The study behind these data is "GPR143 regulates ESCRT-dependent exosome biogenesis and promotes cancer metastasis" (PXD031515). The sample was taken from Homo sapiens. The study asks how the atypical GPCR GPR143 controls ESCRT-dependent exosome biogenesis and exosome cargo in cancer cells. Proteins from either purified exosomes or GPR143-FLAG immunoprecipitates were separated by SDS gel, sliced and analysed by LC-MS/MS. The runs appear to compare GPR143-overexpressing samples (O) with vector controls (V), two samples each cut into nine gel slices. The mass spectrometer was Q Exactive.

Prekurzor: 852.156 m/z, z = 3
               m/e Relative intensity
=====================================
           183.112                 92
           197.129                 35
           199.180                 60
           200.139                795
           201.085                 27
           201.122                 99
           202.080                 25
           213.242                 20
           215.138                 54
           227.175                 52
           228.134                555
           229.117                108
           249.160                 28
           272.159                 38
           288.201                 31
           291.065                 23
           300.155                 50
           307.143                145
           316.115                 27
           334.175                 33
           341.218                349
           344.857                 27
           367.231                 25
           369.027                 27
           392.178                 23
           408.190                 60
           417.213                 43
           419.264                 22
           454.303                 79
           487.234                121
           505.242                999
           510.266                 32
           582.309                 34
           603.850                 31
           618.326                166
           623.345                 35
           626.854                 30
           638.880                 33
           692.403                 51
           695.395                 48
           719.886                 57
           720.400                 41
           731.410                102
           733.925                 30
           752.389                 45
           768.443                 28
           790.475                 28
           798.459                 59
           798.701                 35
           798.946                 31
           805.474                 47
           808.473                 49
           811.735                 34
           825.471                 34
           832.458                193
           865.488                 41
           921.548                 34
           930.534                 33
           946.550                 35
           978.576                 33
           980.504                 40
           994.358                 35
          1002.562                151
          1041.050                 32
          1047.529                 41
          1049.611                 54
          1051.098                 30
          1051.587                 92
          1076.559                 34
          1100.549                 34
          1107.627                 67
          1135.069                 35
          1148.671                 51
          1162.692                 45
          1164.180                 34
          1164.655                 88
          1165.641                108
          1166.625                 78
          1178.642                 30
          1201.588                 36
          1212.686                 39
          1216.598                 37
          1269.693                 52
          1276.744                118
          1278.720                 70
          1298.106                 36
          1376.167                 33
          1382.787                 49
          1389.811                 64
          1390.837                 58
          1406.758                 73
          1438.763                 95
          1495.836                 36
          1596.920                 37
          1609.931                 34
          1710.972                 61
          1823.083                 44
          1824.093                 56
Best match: NIILMSLLHLGALYGITLIPTC[Carbamidomethyl]K [0.99]
Modifications: carbamidomethylation on C22; Elemental formula: C118H200N28O30S2; Explained intensity: 68%; Bond coverage: 14 of 22; Protein match: Stearoyl-CoA desaturase (SCD, O00767); Protein positions: 75-97; Measured neutral mass: 2553.446 Da
Fragment matches: 307.143 = y2; 408.190 = y3; 505.242 = y4; 618.326 = y5; 731.410 = y6; 832.458 = y7; 1002.562 = y9; 1165.641 = y10; 1278.720 = y11; 1406.758 = y13; 1051.098 = y19²⁺; 1107.627 = y20²⁺; 1164.180 = y21²⁺; 228.134 = b2; 341.218 = b3; 454.303 = b4; 1148.671 = b10; 1276.744 = b12; 638.880 = b12²⁺; 1389.811 = b13; 695.395 = b13²⁺; 1609.931 = b15; 805.474 = b15²⁺; 1824.093 = b17; 487.234 = y4-H2O; 768.443 = b7-NH3; 200.139 = a2; 183.112 = internal SL-H2O; 197.129 = internal IT-H2O; 199.180 = internal II-CO; 201.122 = internal SL; 215.138 = internal IT; 227.175 = internal II; 272.159 = internal GIT; 334.175 = internal LYG; 1166.625 = y10 13C; 1390.837 = b13 13C